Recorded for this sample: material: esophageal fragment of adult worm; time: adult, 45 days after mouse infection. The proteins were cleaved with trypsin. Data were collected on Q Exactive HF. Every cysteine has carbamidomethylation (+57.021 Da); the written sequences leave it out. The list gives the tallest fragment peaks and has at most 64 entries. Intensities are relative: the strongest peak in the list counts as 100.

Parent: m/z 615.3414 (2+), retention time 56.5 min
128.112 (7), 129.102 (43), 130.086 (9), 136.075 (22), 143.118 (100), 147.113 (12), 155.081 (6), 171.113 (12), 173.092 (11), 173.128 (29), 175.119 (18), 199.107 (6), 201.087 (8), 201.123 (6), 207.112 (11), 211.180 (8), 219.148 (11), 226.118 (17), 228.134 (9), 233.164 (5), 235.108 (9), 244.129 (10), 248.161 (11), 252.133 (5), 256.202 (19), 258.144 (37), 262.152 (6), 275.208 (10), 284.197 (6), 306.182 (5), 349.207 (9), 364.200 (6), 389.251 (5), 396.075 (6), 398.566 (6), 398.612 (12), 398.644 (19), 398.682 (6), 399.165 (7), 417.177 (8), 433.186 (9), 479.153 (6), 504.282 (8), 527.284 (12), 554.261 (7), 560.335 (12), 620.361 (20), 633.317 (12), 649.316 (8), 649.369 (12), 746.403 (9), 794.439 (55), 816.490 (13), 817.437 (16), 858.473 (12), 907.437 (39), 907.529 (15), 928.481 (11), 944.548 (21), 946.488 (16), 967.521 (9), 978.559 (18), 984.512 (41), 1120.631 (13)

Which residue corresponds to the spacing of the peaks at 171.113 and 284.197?
The peaks are 113.084 apart, matching leucine or isoleucine (L/I) with residue mass 113.084.

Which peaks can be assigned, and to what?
{"175.119": "y1", "262.152": "y2", "504.282": "y4", "633.317": "y5", "746.403": "y6", "817.437": "y7", "946.488": "y8", "171.113": "b2", "284.197": "b3", "928.481": "y8-H2O", "143.118": "a2", "256.202": "a3"}

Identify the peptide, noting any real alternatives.
LGIEAIELESR, 99%